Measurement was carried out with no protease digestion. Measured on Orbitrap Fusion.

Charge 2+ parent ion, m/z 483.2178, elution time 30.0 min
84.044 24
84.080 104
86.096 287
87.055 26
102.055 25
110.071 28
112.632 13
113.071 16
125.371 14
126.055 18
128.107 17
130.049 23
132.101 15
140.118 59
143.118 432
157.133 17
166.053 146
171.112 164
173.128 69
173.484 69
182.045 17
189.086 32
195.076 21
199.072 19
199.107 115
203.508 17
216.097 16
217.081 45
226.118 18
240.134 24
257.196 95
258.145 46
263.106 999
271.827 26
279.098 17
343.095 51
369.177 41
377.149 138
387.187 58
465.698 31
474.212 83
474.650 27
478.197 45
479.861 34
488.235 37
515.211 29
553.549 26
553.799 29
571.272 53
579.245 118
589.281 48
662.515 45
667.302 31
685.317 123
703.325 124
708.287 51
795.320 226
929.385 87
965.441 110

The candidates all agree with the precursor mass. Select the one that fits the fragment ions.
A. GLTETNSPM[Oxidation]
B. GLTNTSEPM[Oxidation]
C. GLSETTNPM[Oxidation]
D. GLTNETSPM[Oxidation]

Answer: C (GLSETTNPM[Oxidation]). Matched ions (b and y): 5 for A, 5 for B, 13 for C and 5 for D.

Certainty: high, 99%
Matched peaks:
mz,ion
84.044,immonium E-H2O
86.096,immonium L/I
87.055,immonium N
102.055,immonium E
143.118,a2
166.053,y1
171.112,b2
189.086,int SE-CO
199.072,int SE-H2O
199.107,y2-CH4SO
216.097,int TN
217.081,int SE
240.134,b3-H2O
258.145,b3
263.106,y2
369.177,b4-H2O
377.149,y3
387.187,b4
474.212,precursor-H2O 2+
478.197,y4
488.235,b5
571.272,b6-H2O
579.245,y5
589.281,b6
685.317,b7-H2O
703.325,b7
708.287,y6
795.320,y7